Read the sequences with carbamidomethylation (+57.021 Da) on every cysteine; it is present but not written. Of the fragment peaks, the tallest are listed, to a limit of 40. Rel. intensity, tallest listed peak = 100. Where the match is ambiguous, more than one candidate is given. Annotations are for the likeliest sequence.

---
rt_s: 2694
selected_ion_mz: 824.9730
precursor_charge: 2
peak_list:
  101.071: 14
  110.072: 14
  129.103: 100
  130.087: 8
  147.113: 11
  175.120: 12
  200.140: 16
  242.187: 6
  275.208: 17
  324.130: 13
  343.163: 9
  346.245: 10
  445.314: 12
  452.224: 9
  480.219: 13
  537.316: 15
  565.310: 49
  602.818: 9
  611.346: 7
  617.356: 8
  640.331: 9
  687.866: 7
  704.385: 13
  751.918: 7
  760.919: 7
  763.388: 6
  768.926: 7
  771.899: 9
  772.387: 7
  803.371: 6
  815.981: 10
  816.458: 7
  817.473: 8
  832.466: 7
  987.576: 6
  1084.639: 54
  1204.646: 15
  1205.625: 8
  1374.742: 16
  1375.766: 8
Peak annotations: y1 = 147.11, y2 = 275.21, y3 = 346.25, y4 = 445.31, y6 = 617.36, y8 = 817.47, y10 = 987.58, y11 = 1084.64, y12 2+ = 611.35, y14 2+ = 704.39, b2 = 242.19, b5 = 565.31, b8 = 832.47, b12 = 1204.65, b12 2+ = 602.82, b14 = 1374.74, b14 2+ = 687.87, b15 2+ = 751.92, y1-H2O = 129.10, y1-NH3 = 130.09, a5 = 537.32, precursor-H2O 2+ = 815.98, precursor-NH3 2+ = 816.46, AK internal = 200.14, GEH internal = 324.13, GDVA internal = 343.16, KGEH internal = 452.22, imm(H) = 110.07
Shortlist:
#1 IKGEHPGLSIGDVAKK - 0.99
Modified residues: none
Chemical formula: C73H125N21O22
Theoretical neutral mass: 1647.9308 Da
Mass error: +0.4 ppm
Share of listed intensity explained: 82%
Backbone bonds with an ion: 10 of 15
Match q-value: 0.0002

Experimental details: Species listed for the study: Escherichia coli and Homo sapiens. Digestion: trypsin. Precursors were fragmented using HCD.